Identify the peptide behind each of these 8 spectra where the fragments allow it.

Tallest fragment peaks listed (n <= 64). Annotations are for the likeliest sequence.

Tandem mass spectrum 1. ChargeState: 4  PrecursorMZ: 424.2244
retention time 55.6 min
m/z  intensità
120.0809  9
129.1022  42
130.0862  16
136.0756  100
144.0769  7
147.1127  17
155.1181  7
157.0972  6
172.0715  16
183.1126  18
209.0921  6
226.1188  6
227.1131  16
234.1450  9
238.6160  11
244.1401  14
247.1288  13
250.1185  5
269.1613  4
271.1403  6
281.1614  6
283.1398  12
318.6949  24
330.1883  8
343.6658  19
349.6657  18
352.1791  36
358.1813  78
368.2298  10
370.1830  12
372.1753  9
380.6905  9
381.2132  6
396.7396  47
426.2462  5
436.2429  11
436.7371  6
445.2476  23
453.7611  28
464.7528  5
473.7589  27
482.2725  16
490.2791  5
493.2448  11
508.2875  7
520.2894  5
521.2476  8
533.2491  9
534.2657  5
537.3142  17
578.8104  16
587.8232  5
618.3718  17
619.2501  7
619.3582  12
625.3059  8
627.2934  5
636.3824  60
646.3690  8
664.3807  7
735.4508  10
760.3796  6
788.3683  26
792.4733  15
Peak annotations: Imm-F 120.0809, y1-H2O 129.1022, y1-NH3 130.0862, Imm-Y 136.0756, int(GN-CO) 144.0769, y1 147.1127, int(GV) 157.0972, int(GN) 172.0715, b2-NH3 227.1131, y2 234.1450, b2 244.1401, y4²⁺ 269.1613, int(NGV) 271.1403, y5²⁺ 318.6949, a3 330.1883, b3 358.1813, y6²⁺ 368.2298, y3 381.2132, y7²⁺ 396.7396, y8-NH3²⁺ 445.2476, y8²⁺ 453.7611, y9-NH3²⁺ 473.7589, y9²⁺ 482.2725, int(VRFS) 490.2791, y4-NH3 520.2894, b4 521.2476, y4 537.3142, y11-NH3²⁺ 578.8104, y5-H2O 618.3718, y5-NH3 619.3582, y5 636.3824, y6 735.4508, b7 788.3683, y7 792.4733
Call: SRNYD[Dehydrated]LGNGVVRFSK (85%) / something unlisted (15%)

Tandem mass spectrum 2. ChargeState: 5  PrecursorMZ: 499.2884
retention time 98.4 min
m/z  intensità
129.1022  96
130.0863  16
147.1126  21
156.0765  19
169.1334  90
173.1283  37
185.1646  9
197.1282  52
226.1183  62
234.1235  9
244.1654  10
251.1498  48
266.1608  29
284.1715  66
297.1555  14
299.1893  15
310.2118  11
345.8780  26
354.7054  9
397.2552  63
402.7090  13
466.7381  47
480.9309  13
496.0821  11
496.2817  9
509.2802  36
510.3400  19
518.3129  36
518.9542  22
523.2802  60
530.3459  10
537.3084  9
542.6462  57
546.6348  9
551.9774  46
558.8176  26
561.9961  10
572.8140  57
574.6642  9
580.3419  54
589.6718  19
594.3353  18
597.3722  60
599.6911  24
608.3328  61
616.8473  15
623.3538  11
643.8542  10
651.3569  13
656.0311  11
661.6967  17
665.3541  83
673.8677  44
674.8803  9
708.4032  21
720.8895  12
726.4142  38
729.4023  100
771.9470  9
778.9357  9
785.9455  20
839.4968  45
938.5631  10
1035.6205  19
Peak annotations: y1-H2O 129.1022, y1-NH3 130.0863, y1 147.1126, int(PV-CO) 169.1334, int(PV) 197.1282, b4-H2O²⁺ 234.1235, int(LH) 251.1498, y2-H2O 266.1608, y2 284.1715, y5²⁺ 299.1893, int(PVL) 310.2118, y9³⁺ 345.8780, y6-H2O²⁺ 354.7054, y3 397.2552, b6²⁺ 402.7090, b7²⁺ 466.7381, y4 510.3400, y9²⁺ 518.3129, b13³⁺ 518.9542, b8²⁺ 523.2802, b14³⁺ 551.9774, b9²⁺ 572.8140, y5-NH3 580.3419, b15³⁺ 589.6718, y5 597.3722, b10²⁺ 608.3328, b17³⁺ 661.6967, b11²⁺ 665.3541, y6-H2O 708.4032, b12-NH3²⁺ 720.8895, y6 726.4142, b12²⁺ 729.4023, y7 839.4968, y8 938.5631, y9 1035.6205
Call: [Carbamyl]-ADRVYRQLVANKPVLESLLHK (80%) / something unlisted (20%)

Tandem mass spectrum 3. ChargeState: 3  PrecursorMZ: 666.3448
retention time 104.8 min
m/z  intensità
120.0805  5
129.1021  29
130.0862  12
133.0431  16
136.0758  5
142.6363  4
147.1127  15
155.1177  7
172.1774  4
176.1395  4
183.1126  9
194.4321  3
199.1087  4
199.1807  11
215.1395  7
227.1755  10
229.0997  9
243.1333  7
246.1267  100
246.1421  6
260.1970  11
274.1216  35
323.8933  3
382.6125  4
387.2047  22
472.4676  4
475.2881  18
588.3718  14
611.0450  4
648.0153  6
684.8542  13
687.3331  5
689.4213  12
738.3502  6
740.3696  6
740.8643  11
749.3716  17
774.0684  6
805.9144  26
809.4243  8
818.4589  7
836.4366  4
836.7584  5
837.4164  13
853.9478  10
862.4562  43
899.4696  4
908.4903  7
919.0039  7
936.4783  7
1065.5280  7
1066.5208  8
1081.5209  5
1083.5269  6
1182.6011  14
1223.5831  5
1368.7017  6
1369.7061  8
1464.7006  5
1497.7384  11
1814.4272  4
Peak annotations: y1-H2O 129.1021, y1-NH3 130.0862, a1 133.0431, y1 147.1127, int(LL-CO) 199.1807, int(TI) 215.1395, int(LL) 227.1755, int(LE) 243.1333, a2 246.1267, y2 260.1970, b2 274.1216, b3 387.2047, y4 475.2881, y5 588.3718, y12²⁺ 684.8542, y6 689.4213, y13-H2O²⁺ 740.3696, y13-NH3²⁺ 740.8643, y13²⁺ 749.3716, y14²⁺ 805.9144, y7 818.4589, y15-NH3²⁺ 853.9478, y15²⁺ 862.4562, y16²⁺ 919.0039, b9 1065.5280, y9 1083.5269, y10 1182.6011, y12 1368.7017, y12 13C 1369.7061, y13 1497.7384
Call: C[Carbamidomethyl]LLLESVVENETISQIK with a sodium ion in place of a proton (+21.982 Da) (unlocalised) (90%)

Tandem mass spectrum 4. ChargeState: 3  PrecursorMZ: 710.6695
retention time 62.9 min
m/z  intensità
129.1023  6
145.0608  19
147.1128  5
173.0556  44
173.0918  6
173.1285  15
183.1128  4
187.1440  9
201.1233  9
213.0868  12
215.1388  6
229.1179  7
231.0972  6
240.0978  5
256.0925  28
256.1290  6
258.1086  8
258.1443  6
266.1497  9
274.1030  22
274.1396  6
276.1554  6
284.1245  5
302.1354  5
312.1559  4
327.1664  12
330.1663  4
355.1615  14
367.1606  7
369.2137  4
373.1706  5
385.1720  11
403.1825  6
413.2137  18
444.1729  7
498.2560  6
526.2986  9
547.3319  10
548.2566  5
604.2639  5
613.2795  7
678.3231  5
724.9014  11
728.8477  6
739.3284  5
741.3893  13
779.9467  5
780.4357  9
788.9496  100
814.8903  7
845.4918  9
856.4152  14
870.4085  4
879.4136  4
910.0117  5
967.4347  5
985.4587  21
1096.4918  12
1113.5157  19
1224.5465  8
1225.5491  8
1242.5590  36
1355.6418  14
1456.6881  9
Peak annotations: y1-H2O 129.1023, a1 145.0608, y1 147.1128, b1 173.0556, int(TA) 173.0918, int(TV-CO) 173.1285, int(TV-H2O) 183.1128, int(TI-CO) 187.1440, int(TV) 201.1233, int(ET-H2O) 213.0868, int(TI) 215.1388, int(VE) 229.1179, int(ET) 231.0972, int(EQ-H2O) 240.0978, b2-H2O 256.0925, int(TAT-H2O) 256.1290, int(EQ) 258.1086, y2-H2O 258.1443, b2 274.1030, int(TAT) 274.1396, y2 276.1554, int(ETA-H2O) 284.1245, int(ETA) 302.1354, int(TVE-H2O) 312.1559, int(TVE) 330.1663, b3-H2O 355.1615, b3 373.1706, int(ETAT) 403.1825, y3 413.2137, y4 526.2986, y9-H2O²⁺ 548.2566, y11²⁺ 678.3231, y12²⁺ 728.8477, y6 741.3893, y14²⁺ 814.8903, y7 856.4152, y15²⁺ 879.4136, y8 985.4587, y9-NH3 1096.4918, y9 1113.5157, y10-H2O 1224.5465, y10-H2O 13C 1225.5491, y10 1242.5590, y11 1355.6418, y12 1456.6881
Call: [Carbamyl]-ETVETATIEQEDSQLHEK (85%) / something unlisted (15%)

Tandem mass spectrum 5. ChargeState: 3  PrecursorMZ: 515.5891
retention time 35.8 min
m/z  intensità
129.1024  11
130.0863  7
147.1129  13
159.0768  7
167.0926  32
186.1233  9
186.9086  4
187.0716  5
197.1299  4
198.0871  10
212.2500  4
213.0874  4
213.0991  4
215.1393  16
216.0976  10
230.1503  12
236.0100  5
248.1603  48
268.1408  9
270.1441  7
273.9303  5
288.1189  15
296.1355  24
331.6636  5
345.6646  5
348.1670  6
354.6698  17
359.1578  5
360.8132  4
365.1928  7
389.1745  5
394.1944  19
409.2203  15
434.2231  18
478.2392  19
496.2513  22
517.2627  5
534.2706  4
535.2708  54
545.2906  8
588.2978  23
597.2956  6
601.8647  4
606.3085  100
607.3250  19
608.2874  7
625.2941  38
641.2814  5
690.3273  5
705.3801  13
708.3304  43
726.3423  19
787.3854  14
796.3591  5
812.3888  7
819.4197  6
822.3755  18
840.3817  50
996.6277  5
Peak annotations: y1-H2O 129.1024, y1-NH3 130.0863, y1 147.1129, int(TG) 159.0768, a1 167.0926, int(GE) 187.0716, int(TL-H2O) 197.1299, int(TN-H2O) 198.0871, int(TL) 215.1393, int(TN) 216.0976, y2-H2O 230.1503, y2 248.1603, y5²⁺ 268.1408, int(TGE) 288.1189, b2 296.1355, b6-H2O²⁺ 354.6698, int(ATGE) 359.1578, b3 409.2203, y4 434.2231, b4-H2O 478.2392, b4 496.2513, y5-H2O 517.2627, y5 535.2708, y6-H2O 588.2978, a5 597.2956, y6 606.3085, b5 625.2941, y7 705.3801, b6-H2O 708.3304, b6 726.3423, a7 812.3888, y8 819.4197, b7-H2O 822.3755, b7 840.3817
Call: [Carbamidomethyl]-HTLSETNVATGETK (55%) / H[Carbamidomethyl]TLSETNVATGETK (15%) / something unlisted (30%)

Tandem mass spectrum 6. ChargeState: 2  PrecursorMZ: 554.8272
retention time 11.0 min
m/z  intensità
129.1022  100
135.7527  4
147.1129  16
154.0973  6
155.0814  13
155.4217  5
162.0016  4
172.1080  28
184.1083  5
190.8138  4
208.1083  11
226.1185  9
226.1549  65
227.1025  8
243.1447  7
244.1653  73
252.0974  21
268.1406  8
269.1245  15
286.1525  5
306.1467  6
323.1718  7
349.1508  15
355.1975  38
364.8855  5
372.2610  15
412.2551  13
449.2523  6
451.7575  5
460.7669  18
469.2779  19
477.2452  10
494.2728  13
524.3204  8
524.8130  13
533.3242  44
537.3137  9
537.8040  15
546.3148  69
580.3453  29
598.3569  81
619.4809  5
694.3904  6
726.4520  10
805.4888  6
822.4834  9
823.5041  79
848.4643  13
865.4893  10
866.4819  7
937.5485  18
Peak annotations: y1-H2O 129.1022, y1 147.1129, b1 172.1080, y2-H2O 226.1549, int(PE) 227.1025, y2 244.1653, b2-H2O 268.1406, b2-NH3 269.1245, b2 286.1525, int(KPE) 355.1975, y3 372.2610, y7²⁺ 412.2551, y8-NH3²⁺ 460.7669, y8²⁺ 469.2779, b4-NH3 494.2728, precursor-NH3²⁺ 546.3148, y5-H2O 580.3453, y5 598.3569, y6 726.4520, y7-H2O 805.4888, y7 823.5041, b7-NH3 848.4643, b7 865.4893, y8 937.5485
Call: [Carbamyl]-KNPKPEKPK (90%)

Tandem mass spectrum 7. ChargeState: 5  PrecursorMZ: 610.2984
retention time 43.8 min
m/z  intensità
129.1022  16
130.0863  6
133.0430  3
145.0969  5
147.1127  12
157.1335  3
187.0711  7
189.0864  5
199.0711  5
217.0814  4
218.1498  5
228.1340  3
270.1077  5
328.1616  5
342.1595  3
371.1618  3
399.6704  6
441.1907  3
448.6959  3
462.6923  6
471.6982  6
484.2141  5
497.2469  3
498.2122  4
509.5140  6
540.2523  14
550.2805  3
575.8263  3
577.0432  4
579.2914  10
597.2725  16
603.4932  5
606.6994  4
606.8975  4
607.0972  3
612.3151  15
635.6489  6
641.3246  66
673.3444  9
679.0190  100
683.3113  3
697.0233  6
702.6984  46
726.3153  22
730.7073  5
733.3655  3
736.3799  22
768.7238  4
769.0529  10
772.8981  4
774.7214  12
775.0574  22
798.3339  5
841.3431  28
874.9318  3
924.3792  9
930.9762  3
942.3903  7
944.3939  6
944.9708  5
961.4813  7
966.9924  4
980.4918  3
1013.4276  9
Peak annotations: y1-H2O 129.1022, y1-NH3 130.0863, Imm-C(cam) 133.0430, y1 147.1127, int(GE) 187.0711, int(DT-CO) 189.0864, int(DT-H2O) 199.0711, int(DT) 217.0814, y2 218.1498, int(LN) 228.1340, b9-H2O²⁺ 462.6923, b9²⁺ 471.6982, int(PRGEG) 497.2469, b10-H2O²⁺ 498.2122, b5 540.2523, y13³⁺ 550.2805, y14³⁺ 579.2914, b6 597.2725, precursor-H2O⁵⁺ 606.6994, precursor-NH3⁵⁺ 606.8975, precursor-NH3⁵⁺ 13C 607.0972, y15³⁺ 612.3151, y16³⁺ 641.3246, y17³⁺ 679.0190, y18³⁺ 702.6984, b7 726.3153, y19³⁺ 736.3799, y20³⁺ 774.7214, y20³⁺ 13C 775.0574, b8 841.3431, b9-H2O 924.3792, b9 942.3903, y16²⁺ 961.4813, b10 1013.4276
Call: [Carbamyl]-GPRGEGEDTALSVSHRPHRC[Carbamidomethyl]TVLNC[Carbamidomethyl]AK (35%) / something unlisted (65%)

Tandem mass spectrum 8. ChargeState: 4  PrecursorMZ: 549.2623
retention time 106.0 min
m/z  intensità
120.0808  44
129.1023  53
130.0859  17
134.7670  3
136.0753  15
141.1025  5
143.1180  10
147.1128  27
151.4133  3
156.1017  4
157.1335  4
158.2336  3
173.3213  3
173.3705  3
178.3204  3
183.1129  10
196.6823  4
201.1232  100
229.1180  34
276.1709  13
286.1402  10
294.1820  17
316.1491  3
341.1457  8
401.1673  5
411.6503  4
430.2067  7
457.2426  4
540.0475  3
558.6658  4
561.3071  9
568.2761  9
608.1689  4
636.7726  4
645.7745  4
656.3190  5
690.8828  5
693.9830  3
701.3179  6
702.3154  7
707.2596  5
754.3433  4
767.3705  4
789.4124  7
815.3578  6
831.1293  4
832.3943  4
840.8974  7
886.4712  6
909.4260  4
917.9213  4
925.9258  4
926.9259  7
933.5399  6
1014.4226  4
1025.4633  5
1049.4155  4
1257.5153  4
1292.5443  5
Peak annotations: Imm-F 120.0808, y1-H2O 129.1023, y1-NH3 130.0859, Imm-Y 136.0753, y1 147.1128, a2 201.1232, b2 229.1180, y2-H2O 276.1709, int(DLG) 286.1402, y2 294.1820, int(DLGD) 401.1673, y3 457.2426, y4-H2O 568.2761, y5 701.3179, int(PE[Cation:Al]NLND) 707.2596, y12²⁺ 767.3705, b7 789.4124, y6 815.3578, y13-NH3²⁺ 832.3943, y13²⁺ 840.8974, y15-H2O²⁺ 917.9213, y15²⁺ 926.9259, y8-NH3 1025.4633, y10 1292.5443
Call: IDLGDFKLPENLNDEYFK with an aluminium ion in place of three protons (+23.958 Da); the site is not settled (90%)

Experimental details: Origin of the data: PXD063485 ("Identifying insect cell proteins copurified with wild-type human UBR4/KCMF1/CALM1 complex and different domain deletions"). This sample is of Trichoplusia ni origin. Experimental condition: strain: High Five cells; material: purified recombinant human UBR4/KCMF1/CALM1 complex with copurified insect proteins; extract: HisTrap affinity and size-exclusion purification. Protease for the digest: trypsin. Mass spectrometer: Orbitrap Exploris 480. Fragmentation method: HCD.